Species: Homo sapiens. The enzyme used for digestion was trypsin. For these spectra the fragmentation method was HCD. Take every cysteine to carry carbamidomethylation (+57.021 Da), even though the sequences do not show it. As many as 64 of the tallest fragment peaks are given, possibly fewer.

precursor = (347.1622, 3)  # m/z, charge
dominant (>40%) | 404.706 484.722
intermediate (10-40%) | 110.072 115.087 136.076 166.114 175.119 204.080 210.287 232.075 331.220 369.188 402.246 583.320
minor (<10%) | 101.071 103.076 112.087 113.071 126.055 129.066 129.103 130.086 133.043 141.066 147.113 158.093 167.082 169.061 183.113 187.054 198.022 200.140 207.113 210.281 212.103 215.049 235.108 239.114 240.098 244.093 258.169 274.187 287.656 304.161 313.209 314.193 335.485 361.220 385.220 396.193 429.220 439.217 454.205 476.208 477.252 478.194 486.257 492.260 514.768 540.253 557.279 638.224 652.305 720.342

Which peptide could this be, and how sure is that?
1. ACAYQDRR (prob. 0.99)

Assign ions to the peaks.
immonium Q 101.071
immonium R-NH3 112.087
immonium C(cam) 133.043
immonium Y 136.076
y(1)-NH3 158.093
y(2)(2+) 166.114
y(1) 175.119
a(2) 204.080
int AY-CO 207.113
b(2) 232.075
int AY 235.108
int QD 244.093
y(4)(2+) 287.656
y(2)-H2O 313.209
y(2)-NH3 314.193
y(2) 331.220
y(5)(2+) 369.188
y(6)-NH3(2+) 396.193
y(6)(2+) 404.706
y(3)-NH3 429.220
y(7)-NH3(2+) 476.208
int AYQD 478.194
y(7)(2+) 484.722
y(4)-NH3 557.279
y(5)-NH3 720.342

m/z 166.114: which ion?
That's y(2)(2+) at m/z 166.114, in other words the last 2 residues (RR), charge 2+.

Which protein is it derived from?
Abasic site processing protein HMCES (HMCES, Q96FZ2), residues 17 to 24.

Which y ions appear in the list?
y1, y2, y4, y5, y6 and y7.

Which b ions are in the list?
b2.